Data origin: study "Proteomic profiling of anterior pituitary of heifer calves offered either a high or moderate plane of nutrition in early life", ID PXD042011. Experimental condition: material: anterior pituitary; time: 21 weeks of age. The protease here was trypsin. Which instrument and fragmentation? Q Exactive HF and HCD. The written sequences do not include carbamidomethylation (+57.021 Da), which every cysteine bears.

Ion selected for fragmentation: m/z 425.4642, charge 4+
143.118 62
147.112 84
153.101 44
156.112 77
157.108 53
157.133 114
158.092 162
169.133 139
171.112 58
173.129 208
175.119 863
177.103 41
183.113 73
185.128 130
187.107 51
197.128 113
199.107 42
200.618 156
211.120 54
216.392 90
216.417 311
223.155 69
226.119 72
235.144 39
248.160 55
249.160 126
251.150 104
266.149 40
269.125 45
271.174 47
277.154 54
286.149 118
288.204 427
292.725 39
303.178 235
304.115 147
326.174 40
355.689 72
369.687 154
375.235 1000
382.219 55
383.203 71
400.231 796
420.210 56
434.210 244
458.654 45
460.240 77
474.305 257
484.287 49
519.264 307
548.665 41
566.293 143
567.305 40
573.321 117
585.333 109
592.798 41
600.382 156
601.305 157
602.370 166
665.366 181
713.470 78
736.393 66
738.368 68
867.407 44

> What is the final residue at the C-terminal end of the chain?
Arginine, i.e. R.

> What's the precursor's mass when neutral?
From (m/z − 1.00728) × 4 we get 1697.828 Da.

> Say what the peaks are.
* 175.119 = y1
* 303.178 = y2
* 400.231 = y3
* 200.618 = y3²⁺
* 601.305 = b5
* 738.368 = b6
* 369.687 = b6²⁺
* 867.407 = b7
* 434.210 = b7²⁺
* 519.264 = b9²⁺
* 592.798 = b10²⁺
* 157.108 = y1-H2O
* 158.092 = y1-NH3
* 286.149 = y2-NH3
* 382.219 = y3-H2O
* 383.203 = y3-NH3
* 211.120 = b2-NH3

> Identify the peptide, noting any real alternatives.
1. ARFPEHELGFDPQR (confidence 0.99)

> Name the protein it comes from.
Hypoxia up-regulated protein 1 (HYOU1, A0A3Q1MJM1), residues 165 to 178.

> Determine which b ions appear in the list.
b5, b6, b7, b9 and b10.